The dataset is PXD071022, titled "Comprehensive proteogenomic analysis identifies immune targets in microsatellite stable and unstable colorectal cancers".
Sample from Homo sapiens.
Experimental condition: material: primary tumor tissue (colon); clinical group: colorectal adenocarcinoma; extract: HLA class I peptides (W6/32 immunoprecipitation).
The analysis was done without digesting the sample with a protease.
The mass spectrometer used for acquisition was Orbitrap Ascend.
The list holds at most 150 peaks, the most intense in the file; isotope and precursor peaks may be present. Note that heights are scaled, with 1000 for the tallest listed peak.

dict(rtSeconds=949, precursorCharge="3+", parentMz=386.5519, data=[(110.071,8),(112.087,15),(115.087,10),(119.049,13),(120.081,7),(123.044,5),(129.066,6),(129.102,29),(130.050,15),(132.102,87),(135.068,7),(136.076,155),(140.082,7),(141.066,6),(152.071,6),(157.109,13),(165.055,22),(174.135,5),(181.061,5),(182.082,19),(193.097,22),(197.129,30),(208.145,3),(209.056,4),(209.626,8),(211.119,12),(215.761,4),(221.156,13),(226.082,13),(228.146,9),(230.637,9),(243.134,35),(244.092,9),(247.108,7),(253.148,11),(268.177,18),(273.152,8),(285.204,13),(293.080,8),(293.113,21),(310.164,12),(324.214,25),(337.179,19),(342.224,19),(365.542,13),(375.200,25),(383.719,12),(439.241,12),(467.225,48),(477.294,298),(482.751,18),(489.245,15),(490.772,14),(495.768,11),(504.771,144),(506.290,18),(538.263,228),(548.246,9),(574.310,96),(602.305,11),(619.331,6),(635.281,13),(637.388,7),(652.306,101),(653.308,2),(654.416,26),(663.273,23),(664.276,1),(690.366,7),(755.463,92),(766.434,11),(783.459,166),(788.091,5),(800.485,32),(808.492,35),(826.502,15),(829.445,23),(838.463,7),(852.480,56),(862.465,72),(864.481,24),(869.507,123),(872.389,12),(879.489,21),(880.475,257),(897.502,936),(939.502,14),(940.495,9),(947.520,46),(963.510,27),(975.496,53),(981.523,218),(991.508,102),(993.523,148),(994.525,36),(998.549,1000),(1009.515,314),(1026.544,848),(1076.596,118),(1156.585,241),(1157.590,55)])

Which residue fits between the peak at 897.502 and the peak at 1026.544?
A difference of 129.042 is observed; it matches glutamate (E), residue mass 129.043.

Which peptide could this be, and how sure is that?
1. RKRVNENEL: 0.99

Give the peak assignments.
- immonium R-NH3, 112.087
- y1+, 132.102
- b3++, 221.156
- internal NE-H2O, 226.082
- y2-H2O+, 243.134
- internal NE, 244.092
- b2-NH3+, 268.177
- b2+, 285.204
- b6-NH3++, 383.719
- b8-H2O++, 504.771
- b5-NH3+, 637.388
- b5+, 654.416
- a6+, 755.463
- b6-NH3+, 766.434
- b6+, 783.459
- a7+, 869.507
- b7-H2O+, 879.489
- b7-NH3+, 880.475
- b7+, 897.502
- a8+, 998.549
- b8-NH3+, 1009.515
- b8+, 1026.544
Probably co-isolated: RKGYNAREY, 3+, precursor 386.20. Ions: y1+ 182.082, b3+ 342.224, y3+ 467.225, y4+ 538.263, b5+ 619.331, y5+ 652.306, b6+ 690.366, y7+ 872.389